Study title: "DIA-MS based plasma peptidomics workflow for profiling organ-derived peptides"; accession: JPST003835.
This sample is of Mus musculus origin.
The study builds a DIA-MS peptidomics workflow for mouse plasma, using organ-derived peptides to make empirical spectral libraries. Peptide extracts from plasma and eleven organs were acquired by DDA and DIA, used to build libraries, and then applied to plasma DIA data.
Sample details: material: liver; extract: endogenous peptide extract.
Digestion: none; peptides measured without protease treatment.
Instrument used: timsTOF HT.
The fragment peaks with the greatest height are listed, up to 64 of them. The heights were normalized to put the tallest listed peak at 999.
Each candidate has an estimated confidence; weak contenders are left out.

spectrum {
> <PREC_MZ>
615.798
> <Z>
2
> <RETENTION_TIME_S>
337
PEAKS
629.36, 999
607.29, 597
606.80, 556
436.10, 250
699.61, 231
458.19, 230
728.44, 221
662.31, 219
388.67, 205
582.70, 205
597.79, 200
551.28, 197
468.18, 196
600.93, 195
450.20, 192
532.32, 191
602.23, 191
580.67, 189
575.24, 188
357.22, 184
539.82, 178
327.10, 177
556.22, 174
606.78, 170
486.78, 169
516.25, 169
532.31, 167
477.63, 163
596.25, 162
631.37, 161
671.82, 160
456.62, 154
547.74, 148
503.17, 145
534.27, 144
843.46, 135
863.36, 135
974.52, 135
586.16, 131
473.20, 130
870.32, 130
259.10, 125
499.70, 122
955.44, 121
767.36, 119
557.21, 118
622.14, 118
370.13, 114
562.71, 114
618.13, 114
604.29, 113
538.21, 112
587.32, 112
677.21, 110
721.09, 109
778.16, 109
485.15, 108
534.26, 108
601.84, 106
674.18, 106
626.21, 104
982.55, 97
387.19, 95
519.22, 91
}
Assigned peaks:
y4 532.31
y5 629.36
y6 728.44
y7 843.46
y9^2 551.28
b4 503.17
b5 602.23
b8 955.44
y3-NH3 387.19
b3-H2O 370.13
b4-H2O 485.15
precursor-H2O^2 606.80
precursor-NH3^2 607.29
Candidate peptides: {"EEEDVPKQKE": "99%"}
Chemical formula: C51H83N13O22 | Bond coverage: 6 of 9 | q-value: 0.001 | Source protein: Large ribosomal subunit protein bL12m (Mrpl12, Q9DB15) | Residues: 120-129 | Protein's organism: Mus musculus | Observed mass: 1229.581 Da | Order not fixed by the main ion series: K7-Q8, K9-E10